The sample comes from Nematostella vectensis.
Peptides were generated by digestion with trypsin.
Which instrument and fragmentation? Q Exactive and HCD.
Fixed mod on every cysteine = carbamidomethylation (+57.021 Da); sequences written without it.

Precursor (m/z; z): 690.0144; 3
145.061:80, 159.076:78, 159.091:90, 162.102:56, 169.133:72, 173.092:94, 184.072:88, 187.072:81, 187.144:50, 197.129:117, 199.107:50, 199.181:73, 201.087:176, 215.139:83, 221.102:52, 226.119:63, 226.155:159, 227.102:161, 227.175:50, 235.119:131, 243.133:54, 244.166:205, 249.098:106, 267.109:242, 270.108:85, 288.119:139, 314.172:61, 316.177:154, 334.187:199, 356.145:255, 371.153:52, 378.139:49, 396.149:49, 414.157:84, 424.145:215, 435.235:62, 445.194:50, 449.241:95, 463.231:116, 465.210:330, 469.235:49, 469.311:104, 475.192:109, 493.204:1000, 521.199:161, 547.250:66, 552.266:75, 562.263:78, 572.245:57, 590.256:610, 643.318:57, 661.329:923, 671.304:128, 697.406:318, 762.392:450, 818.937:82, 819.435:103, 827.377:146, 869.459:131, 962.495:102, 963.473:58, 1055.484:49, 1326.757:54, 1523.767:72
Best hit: (carb)-TGETLPEIEDKDPMPKPK
Certainty: 30%
Also possible: none of these (confidence 70%)
Neutral mass: 2067.021 Da
Interpreted peaks: 145.061 (b1), 184.072 (b2-H2O), 226.155 (y2-H2O), 244.166 (y2), 414.157 (b4-H2O), 469.311 (y4), 697.406 (y6), 762.392 (y13²⁺), 818.937 (y14²⁺), 819.435 (y14²⁺ iso1), 869.459 (y15²⁺), 962.495 (y17²⁺), 1523.767 (y13)